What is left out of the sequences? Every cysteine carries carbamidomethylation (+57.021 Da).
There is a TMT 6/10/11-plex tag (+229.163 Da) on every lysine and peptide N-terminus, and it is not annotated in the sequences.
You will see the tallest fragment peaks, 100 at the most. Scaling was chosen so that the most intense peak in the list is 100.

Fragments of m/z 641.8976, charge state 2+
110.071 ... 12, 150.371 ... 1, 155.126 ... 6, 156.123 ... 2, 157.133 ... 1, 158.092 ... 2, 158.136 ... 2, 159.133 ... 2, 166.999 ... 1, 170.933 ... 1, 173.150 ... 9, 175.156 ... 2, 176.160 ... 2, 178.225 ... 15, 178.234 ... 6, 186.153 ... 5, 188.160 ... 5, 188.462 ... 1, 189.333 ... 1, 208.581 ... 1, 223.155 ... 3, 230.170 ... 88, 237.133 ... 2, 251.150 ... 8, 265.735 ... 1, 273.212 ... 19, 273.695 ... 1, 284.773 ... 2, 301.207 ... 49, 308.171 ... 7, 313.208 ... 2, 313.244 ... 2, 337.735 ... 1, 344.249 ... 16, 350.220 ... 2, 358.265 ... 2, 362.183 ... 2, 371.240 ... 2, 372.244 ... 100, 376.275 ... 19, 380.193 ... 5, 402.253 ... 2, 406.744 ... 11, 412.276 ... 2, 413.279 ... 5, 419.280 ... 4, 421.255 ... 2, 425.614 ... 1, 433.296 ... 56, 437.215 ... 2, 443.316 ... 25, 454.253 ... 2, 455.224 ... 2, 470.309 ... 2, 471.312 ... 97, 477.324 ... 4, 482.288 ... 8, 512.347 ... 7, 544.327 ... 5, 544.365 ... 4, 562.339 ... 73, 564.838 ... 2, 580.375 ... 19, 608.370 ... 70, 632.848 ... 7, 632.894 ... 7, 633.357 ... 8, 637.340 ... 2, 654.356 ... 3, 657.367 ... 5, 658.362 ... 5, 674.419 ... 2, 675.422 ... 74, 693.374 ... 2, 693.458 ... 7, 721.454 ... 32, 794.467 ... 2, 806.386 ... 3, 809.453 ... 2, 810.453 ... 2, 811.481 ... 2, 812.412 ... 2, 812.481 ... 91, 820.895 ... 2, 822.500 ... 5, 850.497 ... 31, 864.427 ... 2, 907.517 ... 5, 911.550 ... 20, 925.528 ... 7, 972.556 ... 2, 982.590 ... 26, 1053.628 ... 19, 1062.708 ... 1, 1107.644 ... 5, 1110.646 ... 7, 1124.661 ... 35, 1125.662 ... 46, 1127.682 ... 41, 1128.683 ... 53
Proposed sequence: AAVHLEGK - almost certain
PTMs: only the fixed ones | Formula: C52[13C]8H101N13[15N]2O15 | Calculated mass: 1281.7811 Da | Precursor error: -0.3 ppm | Bond coverage: 7 of 7 | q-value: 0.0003 | Protein: Vinculin (Vcl, P85972) | Protein positions: 489-496 | Taxon: Rattus norvegicus
Interpreted peaks: [(376.28, "y1"), (433.30, "y2"), (562.34, "y3"), (675.42, "y4"), (812.48, "y5"), (406.74, "y5^2"), (911.55, "y6"), (982.59, "y7"), (301.21, "b1"), (372.24, "b2"), (471.31, "b3"), (608.37, "b4"), (721.45, "b5"), (850.50, "b6"), (907.52, "b7"), (358.27, "y1-H2O"), (544.33, "y3-H2O"), (794.47, "y5-H2O"), (273.21, "a1"), (344.25, "a2"), (443.32, "a3"), (580.38, "a4"), (693.46, "a5"), (822.50, "a6"), (632.89, "p-H2O^2"), (223.16, "internal HL-CO"), (237.13, "internal VH"), (251.15, "internal HL"), (308.17, "internal AVH"), (350.22, "internal VHL"), (362.18, "internal HLE-H2O"), (380.19, "internal HLE"), (421.26, "internal AVHL"), (437.22, "internal HLEG"), (110.07, "imm. H"), (230.17, "tag ion")]

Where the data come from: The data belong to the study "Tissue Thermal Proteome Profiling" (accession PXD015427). The sample analysed here came from Rattus norvegicus. Digestion enzyme: trypsin. Mass spectrometer: Q Exactive. Fragmentation method: HCD.